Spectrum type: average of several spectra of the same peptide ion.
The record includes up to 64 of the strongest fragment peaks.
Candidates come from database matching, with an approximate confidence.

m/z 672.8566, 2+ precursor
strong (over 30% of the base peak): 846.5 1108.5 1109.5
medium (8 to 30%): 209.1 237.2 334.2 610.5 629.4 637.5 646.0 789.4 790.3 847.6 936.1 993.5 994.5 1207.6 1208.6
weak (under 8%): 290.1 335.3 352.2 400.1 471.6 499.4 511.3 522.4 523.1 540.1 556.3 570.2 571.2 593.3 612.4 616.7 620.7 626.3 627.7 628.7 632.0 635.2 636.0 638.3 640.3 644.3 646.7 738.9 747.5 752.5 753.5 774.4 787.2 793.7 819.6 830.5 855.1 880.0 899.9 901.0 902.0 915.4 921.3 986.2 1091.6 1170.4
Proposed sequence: HVDFGPVYAALR
Reliability: secure, 99%
Mods: none
Calculated mass: 1343.6986 Da
Organism: Schizosaccharomyces pombe
Residues the ladder does not order: P6-V7, A9-R12
Interpreted peaks:
* 1108.5 = y10
* 1109.5 = y10 isotope
* 846.5 = y8
* 789.4 = y7
* 993.5 = y9
* 237.2 = b2
* 994.5 = y9 isotope
* 847.6 = y8 isotope
* 334.2 = b3-H2O
* 790.3 = y7 isotope
* 1207.6 = y11
* 209.1 = a2
* 1208.6 = y11 isotope
* 556.3 = b5
* 499.4 = b4
* 593.3 = y5
* 352.2 = b3
* 752.5 = b7
* 1091.6 = y10-NH3
* 915.4 = b8
* 635.2 = b6-H2O

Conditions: The biological source of the sample is Schizosaccharomyces pombe. Note that fragmentation was by CID. Expect fragment mass errors of up to 0.5 m/z.